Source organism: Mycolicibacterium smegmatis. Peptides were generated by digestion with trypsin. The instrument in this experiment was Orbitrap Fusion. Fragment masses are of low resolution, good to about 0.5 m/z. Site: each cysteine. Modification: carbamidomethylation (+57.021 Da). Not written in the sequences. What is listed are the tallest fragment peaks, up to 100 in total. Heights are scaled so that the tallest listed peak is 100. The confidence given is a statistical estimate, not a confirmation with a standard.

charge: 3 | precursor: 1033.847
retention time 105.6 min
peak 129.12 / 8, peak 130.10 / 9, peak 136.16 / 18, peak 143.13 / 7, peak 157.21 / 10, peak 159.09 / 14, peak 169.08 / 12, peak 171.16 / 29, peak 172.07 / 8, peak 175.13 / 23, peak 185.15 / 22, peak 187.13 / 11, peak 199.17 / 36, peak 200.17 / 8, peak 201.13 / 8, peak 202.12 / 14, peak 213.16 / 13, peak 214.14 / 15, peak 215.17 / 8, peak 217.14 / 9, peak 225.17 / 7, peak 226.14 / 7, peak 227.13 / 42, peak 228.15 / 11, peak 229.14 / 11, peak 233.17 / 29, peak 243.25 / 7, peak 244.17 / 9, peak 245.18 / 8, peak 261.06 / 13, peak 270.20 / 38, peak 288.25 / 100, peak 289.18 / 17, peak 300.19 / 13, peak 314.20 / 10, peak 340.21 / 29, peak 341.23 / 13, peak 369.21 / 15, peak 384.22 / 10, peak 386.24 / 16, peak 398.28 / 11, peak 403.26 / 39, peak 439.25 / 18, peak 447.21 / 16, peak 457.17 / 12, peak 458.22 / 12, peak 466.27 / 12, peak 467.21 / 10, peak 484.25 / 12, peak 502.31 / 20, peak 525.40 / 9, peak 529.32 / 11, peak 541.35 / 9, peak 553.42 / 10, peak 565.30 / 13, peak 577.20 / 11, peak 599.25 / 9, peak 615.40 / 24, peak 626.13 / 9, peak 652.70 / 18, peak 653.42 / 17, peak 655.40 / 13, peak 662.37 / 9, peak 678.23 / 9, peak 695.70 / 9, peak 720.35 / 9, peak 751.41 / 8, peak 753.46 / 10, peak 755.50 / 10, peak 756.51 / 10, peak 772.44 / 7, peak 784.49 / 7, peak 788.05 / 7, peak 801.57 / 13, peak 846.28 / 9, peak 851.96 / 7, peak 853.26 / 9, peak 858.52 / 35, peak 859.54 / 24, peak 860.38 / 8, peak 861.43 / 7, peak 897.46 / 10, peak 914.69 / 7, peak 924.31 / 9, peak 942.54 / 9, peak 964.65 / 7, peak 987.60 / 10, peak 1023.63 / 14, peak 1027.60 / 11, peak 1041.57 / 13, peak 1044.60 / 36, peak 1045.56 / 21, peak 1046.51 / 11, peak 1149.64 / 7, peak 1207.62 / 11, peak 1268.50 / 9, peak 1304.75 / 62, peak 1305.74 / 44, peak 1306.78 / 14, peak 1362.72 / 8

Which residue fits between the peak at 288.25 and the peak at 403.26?
Delta = 115.01; match: aspartate (D) (residue mass 115.03).

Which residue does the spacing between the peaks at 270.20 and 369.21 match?
A gap of 99.01 fits valine (V), residue mass 99.07.

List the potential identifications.
1. VVAVNGDLEGSPELVNSDPYGEGWLVDLR	0.99

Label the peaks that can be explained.
mz,ion
175.13,y1 +R
288.25,y2 +L
403.26,y3 +D
202.12,y3^2
502.31,y4 +V
615.40,y5 +L
801.57,y6 +W
858.52,y7 +G
987.60,y8 +E
1044.60,y9 +G
1207.62,y10 +Y
1304.75,y11 +P
199.17,b2 +VV
270.20,b3 +A
369.21,b4 +V
655.40,b7 +NGD
897.46,b9 +LE
1041.57,b11 +GS
386.24,y3-NH3
784.49,y6-NH3
466.27,b5-NH3
751.41,b8-NH3
1362.72,b14-H2O
171.16,a2
136.16,imm. Y
159.09,imm. W
859.54,y7+i
1045.56,y9+i
1305.74,y11+i

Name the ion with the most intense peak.
m/z 288.25 corresponds to y2, i.e. the last 2 residues (LR), charge 1+.

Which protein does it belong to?
Glycine cleavage system H protein (gcvH, A0QYG3), residues 78 to 106.

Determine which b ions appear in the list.
b2, b3, b4, b7, b9 and b11.